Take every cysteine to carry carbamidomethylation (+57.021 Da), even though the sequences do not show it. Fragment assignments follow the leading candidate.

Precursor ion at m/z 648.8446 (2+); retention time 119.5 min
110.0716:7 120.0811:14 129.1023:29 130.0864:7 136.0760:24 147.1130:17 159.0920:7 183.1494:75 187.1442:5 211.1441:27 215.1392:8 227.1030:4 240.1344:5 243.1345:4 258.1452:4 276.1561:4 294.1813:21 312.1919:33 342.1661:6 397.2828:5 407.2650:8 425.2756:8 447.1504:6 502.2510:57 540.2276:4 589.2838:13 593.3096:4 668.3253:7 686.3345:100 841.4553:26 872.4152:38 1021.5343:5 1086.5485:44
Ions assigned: 129.1023 = y1-H2O; 130.0864 = y1-NH3; 147.1130 = y1; 159.0920 = immonium W; 183.1494 = a2; 187.1442 = int(IT-CO); 211.1441 = b2; 215.1392 = int(IT); 227.1030 = int(PE); 258.1452 = y2-H2O; 276.1561 = y2; 294.1813 = b3-H2O; 312.1919 = b3; 397.2828 = a4; 407.2650 = b4-H2O; 425.2756 = b4; 502.2510 = y4; 540.2276 = int(PSPEE); 589.2838 = y5; 668.3253 = y6-H2O; 686.3345 = y6; 872.4152 = y7; 1021.5343 = b9; 1086.5485 = y9
Assignment: PITLWPSPEEK (very strong)
Modifications: none
Molecular formula: C61H93N13O18
Calculated mass: 1295.6762 Da
Intensity explained: 84%
Neutral mass: 1295.675 Da
Stretches of unproven order: P1-I2, P8-E9

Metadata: Sample: Nautilia sp. PV-1. Sample details: strain: PV-1; material: cells; genome: NZ_CP026530. Proteins were proteolysed with trypsin. The instrument used was Q Exactive HF.